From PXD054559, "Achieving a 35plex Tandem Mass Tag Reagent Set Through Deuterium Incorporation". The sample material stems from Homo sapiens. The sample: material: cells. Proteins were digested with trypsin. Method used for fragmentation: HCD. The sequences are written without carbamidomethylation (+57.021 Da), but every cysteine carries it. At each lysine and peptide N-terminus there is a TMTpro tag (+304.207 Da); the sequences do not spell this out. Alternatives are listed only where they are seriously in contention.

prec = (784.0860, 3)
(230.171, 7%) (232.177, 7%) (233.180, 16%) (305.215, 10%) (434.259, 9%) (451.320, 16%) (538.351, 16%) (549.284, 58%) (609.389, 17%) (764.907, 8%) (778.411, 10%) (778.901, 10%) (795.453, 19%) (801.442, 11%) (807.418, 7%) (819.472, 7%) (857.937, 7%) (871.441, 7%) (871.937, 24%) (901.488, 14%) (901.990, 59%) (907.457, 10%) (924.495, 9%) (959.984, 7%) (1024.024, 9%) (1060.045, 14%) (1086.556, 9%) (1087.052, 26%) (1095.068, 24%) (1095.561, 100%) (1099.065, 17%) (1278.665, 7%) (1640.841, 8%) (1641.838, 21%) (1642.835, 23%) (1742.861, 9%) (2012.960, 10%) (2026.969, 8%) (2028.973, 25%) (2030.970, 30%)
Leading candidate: EDLRPSAPQQEGEASK
Confidence: 90%
Runners-up: nothing close
Modified residues: only the fixed ones | Formula: C87[13C]14H166N24[15N]4O35 | Calculated monoisotopic mass: 2349.2421 Da | Share of listed intensity explained: 28% | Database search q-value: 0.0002 | Observed mass: 2349.236 Da | Stretches of unproven order: L3-Q10, G12-E13
Peak identities: cleaved tag = 305.215, b1 = 434.259, y1 = 451.320, y2 = 538.351, b2 = 549.284, y3 = 609.389, b11++ = 778.411, y5 = 795.453, b4-NH3 = 801.442, b13++ = 871.441, y14++ = 901.488, y6 = 924.495